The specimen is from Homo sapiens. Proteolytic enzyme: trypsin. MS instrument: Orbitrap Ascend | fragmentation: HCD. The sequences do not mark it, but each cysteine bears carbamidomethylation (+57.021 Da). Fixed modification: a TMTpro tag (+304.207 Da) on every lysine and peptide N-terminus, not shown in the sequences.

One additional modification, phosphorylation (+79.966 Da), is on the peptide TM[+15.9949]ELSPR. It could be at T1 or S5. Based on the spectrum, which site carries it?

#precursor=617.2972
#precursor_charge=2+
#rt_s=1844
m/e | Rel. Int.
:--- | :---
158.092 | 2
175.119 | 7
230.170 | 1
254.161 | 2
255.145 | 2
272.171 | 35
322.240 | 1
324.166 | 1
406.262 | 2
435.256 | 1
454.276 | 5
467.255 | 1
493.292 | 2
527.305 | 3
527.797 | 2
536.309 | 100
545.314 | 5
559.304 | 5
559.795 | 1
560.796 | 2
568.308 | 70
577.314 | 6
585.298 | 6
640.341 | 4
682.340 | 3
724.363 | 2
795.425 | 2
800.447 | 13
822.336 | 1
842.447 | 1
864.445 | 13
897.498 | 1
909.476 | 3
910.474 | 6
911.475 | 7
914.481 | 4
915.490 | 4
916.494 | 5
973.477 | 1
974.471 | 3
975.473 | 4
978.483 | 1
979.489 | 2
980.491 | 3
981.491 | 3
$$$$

With the modification on S5 there is a fit to b1 at 406.262, b3 at 682.340 and b4 at 795.425; with it on T1 there is not. The site of modification is S5; the peptide is TM[+15.9949]ELS[+79.9663]PR.

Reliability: 99%
Peak identities:
158.09  y1-NH3
175.12  y1
254.16  y2-H2O
255.15  y2-NH3
272.17  y2
406.26  b1
454.28  y4-H3PO4
568.31  prec-H3PO4²⁺
585.30  prec-CH4SO²⁺
682.34  b3
795.43  b4
864.45  b5-H3PO4